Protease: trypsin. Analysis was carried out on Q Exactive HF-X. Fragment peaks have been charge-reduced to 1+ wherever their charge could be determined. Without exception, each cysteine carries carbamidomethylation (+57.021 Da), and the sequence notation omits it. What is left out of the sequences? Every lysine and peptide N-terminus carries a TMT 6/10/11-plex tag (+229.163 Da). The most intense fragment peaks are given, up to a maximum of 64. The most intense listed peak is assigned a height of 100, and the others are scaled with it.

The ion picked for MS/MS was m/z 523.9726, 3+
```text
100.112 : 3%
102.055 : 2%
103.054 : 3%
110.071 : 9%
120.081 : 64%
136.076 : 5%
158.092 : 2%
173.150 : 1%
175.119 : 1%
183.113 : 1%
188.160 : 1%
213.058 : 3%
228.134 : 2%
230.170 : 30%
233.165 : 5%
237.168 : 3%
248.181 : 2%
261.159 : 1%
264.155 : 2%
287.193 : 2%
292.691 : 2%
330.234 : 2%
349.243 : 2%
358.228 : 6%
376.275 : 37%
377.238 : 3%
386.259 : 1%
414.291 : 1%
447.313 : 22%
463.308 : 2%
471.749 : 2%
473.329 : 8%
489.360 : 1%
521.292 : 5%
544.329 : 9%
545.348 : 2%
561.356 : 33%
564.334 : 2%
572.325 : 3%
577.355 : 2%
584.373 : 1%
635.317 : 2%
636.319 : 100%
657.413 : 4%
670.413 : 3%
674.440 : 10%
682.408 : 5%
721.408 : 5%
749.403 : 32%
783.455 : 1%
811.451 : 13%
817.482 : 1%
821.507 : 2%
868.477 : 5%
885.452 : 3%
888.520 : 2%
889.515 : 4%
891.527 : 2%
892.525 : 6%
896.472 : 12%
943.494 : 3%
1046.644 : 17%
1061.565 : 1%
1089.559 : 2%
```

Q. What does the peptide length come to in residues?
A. The peptide has 10 residues.

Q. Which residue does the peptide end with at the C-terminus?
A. Lysine [K].

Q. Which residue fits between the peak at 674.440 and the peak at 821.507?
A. A difference of 147.067 is observed; it matches phenylalanine (F), residue mass 147.068.

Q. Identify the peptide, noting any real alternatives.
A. {"GAYDIFLNAK": "almost certain"}

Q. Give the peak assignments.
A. 376.275 (y1), 447.313 (y2), 561.356 (y3), 674.440 (y4), 821.507 (y5), 287.193 (b1), 358.228 (b2), 521.292 (b3), 636.319 (b4), 749.403 (b5), 896.472 (b6), 544.329 (y3-NH3), 657.413 (y4-NH3), 330.234 (a2), 721.408 (a5), 868.477 (a6), 228.134 (internal LN), 233.165 (internal IF-CO), 261.159 (internal IF), 120.081 (Imm-F), 136.076 (Imm-Y), 230.170 (intact tag)

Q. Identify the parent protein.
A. Leucine-rich PPR motif-containing protein, mitochondrial (LRPPRC, P42704), residues 1050 to 1059.

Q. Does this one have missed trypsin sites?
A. There are none.

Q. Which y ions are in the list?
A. y1, y2, y3, y4 and y5.